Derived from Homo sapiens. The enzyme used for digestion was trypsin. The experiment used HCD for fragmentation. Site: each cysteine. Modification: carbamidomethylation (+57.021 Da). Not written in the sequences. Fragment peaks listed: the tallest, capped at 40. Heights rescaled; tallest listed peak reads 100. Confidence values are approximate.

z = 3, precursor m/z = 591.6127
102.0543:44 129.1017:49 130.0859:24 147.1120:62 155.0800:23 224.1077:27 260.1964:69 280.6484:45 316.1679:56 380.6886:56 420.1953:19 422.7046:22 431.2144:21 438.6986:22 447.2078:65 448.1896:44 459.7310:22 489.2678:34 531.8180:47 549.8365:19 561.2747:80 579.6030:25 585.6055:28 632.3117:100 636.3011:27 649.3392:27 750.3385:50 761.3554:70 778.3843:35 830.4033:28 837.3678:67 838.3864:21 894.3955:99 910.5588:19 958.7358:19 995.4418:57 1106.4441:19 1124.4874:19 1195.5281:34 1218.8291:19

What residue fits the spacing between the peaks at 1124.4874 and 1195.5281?
Between the peaks lies a gap of 71.0407, matching alanine (A), for which the residue mass is 71.0371.

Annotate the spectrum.
147.1120 y1 +K
260.1964 y2 +L
489.2678 y4 +ND
636.3011 y5 +M(+15.99)
750.3385 y6 +N
837.3678 y7 +S
894.3955 y8 +G
995.4418 y9 +T
1124.4874 y10 +E
1195.5281 y11 +A
649.3392 b6
778.3843 b7 +E
129.1017 y1-H2O
130.0859 y1-NH3
830.4033 y8-CH4SO
438.6986 y8-H2O 2+
447.2078 b4-H2O
448.1896 b4-NH3
224.1077 b4-H2O 2+
561.2747 b5-NH3
280.6484 b5-H2O 2+
632.3117 b6-NH3
316.1679 b6-H2O 2+
761.3554 b7-NH3
380.6886 b7-H2O 2+
431.2144 b8-H2O 2+
459.7310 b9-H2O 2+
585.6055 precursor-H2O 3+
102.0543 E immonium

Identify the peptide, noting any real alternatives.
QAQHLAETGSNM(+15.99)NDLK (almost certain)

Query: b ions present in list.
b6 and b7.

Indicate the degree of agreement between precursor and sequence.
theoretical_mz=591.6126; error=+0.2 ppm.